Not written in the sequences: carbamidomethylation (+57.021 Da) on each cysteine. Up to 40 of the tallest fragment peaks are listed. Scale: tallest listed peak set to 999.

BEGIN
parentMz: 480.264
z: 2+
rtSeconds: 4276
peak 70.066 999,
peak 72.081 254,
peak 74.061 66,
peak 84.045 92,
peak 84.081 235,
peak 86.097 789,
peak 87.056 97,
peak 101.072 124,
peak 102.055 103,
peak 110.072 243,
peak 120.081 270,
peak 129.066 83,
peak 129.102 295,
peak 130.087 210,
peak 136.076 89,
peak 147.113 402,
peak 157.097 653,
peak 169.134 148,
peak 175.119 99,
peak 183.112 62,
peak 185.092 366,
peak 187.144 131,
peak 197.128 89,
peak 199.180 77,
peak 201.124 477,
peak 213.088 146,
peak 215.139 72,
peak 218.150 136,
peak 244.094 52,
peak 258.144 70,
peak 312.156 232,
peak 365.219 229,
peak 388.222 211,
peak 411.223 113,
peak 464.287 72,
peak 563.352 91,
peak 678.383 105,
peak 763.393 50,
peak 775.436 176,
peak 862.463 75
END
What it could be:
1) PSPDVVFAK (99%)
Modifications: none | Matched intensity: 69% | Backbone bonds with an ion: 8 of 8 | Order taken from the database: none
Identified fragments: imm. P 70.066; imm. V 72.081; imm. K-NH3 84.081; imm. F 120.081; y1-H2O 129.102; y1-NH3 130.087; y1 147.113; a2 157.097; b2 185.092; y2-NH3 201.124; int(PD) 213.088; y2 218.150; int(PDV) 312.156; y3 365.219; y7++ 388.222; int(PDVV) 411.223; y4 464.287; y5 563.352; y6 678.383; y7 775.436; y8 862.463

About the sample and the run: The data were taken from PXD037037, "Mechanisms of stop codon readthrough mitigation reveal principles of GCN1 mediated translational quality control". Species in the dataset: Caenorhabditis elegans and Homo sapiens. Enzyme: trypsin. Peptides were fragmented with HCD and the spectra were recorded on Q Exactive HF.